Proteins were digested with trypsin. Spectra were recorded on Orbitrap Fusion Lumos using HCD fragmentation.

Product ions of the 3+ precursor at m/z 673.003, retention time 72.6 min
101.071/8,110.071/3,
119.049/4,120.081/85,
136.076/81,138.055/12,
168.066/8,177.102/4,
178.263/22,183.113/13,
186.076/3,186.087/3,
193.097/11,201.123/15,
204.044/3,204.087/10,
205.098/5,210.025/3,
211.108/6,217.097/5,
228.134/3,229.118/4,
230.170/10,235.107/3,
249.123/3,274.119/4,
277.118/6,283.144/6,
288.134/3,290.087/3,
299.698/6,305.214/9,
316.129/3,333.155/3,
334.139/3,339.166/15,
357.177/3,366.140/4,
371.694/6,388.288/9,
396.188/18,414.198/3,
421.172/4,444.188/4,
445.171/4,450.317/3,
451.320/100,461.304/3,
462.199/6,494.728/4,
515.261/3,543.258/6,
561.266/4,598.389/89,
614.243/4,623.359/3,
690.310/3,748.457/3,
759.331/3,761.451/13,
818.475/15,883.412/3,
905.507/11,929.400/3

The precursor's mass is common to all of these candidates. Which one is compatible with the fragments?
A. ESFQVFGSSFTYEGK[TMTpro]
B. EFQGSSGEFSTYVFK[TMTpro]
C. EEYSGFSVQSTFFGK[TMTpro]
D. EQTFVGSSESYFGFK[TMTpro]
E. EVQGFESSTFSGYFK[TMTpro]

E, that is, EVQGFESSTFSGYFK[TMTpro]. b and y ions matched in the spectrum: 1 for A, 5 for B, 1 for C, 3 for D and 11 for E.

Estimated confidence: 99%
Assignments: y1 = 451.320; y2 = 598.389; y2 2+ = 299.698; y3 = 761.451; y4 = 818.475; y5 = 905.507; b2 = 229.118; b3 = 357.177; b4 = 414.198; b5 = 561.266; b6 = 690.310; b2-H2O = 211.108; b3-H2O = 339.166; b4-H2O = 396.188; b5-H2O = 543.258; b7-H2O = 759.331; a2 = 201.123; int GF-CO = 177.102; int QG = 186.087; int GF = 205.098; int FS-H2O = 217.097; int VQ = 228.134; int FS = 235.107; int TF = 249.123; int FE = 277.118; int GFE-H2O = 316.129; int QGF = 333.155; int GFE = 334.139; int GFES = 421.172; int QGFE = 462.199; Q immonium = 101.071; F immonium = 120.081; Y immonium = 136.076; whole tag = 305.214